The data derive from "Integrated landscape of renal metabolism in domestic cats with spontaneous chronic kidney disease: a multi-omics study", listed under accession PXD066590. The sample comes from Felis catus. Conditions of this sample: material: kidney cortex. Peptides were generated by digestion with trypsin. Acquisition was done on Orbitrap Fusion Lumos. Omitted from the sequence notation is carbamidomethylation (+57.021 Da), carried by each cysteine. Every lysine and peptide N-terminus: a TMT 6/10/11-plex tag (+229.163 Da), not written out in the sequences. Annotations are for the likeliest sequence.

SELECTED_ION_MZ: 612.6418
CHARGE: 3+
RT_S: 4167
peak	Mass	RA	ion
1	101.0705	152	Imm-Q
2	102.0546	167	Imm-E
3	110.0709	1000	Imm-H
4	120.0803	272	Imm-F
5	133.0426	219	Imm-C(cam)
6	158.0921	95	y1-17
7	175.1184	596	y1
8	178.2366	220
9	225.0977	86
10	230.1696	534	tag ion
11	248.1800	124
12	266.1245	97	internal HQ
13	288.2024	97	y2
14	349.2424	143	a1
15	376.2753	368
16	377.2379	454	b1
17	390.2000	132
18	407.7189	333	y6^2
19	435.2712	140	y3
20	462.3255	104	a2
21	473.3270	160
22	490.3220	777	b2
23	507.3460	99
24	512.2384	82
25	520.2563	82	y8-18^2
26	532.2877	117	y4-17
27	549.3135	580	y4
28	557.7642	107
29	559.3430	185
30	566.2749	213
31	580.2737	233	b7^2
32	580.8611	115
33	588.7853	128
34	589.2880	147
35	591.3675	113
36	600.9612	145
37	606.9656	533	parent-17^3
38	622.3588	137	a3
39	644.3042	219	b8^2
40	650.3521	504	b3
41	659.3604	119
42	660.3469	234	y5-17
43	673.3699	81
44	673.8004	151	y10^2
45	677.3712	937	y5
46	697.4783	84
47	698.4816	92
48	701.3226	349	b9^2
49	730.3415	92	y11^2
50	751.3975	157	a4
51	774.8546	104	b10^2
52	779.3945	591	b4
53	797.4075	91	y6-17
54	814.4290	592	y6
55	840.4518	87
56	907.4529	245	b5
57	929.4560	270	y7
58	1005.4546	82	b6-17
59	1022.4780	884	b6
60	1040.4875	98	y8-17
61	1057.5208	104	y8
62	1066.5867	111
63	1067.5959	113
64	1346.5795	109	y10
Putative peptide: FICEQDHQNFLR [99%]
PTMs: only the fixed ones
Intensity explained: 80%
Protein match: Heat shock protein 105 kDa (HSPA4L, A0ABI7YCK3)
Protein positions: 678-689
Species: Felis catus
Order not fixed by the main ion series: none